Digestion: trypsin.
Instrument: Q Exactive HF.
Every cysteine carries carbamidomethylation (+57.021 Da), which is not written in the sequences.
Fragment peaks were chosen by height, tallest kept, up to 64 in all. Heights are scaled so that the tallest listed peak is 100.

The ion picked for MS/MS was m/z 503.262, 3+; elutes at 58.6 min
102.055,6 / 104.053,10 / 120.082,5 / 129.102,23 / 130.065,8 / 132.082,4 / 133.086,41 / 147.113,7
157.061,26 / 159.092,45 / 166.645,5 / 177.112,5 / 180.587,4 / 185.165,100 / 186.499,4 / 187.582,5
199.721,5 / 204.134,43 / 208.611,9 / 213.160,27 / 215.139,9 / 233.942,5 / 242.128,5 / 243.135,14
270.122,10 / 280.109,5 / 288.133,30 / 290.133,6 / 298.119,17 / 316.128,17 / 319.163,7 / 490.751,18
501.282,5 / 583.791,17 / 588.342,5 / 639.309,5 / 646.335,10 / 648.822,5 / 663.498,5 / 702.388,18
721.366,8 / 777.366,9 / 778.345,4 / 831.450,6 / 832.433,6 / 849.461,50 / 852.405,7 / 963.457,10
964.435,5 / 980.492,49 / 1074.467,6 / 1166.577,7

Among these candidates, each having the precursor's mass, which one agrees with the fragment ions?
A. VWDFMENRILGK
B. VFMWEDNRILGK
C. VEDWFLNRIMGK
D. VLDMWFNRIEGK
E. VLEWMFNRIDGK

It's E: VLEWMFNRIDGK.

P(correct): 0.99
Fragment ions: immonium E (102.055), immonium M (104.053), immonium F (120.082), y(1)-H2O (129.102), y(1) (147.113), immonium W (159.092), a(2) (185.165), y(2) (204.134), b(2) (213.160), LE-CO internal (215.139), LE internal (243.135), EW-CO internal (288.133), EW-H2O internal (298.119), EW internal (316.128), y(3) (319.163), y(8)++ (490.751), y(9)++ (583.791), y(5) (588.342), y(10)-H2O++ (639.309), y(6) (702.388), y(7)-H2O (831.450), y(7)-NH3 (832.433), y(7) (849.461), y(8)-NH3 (963.457), y(8) (980.492), y(9) (1166.577)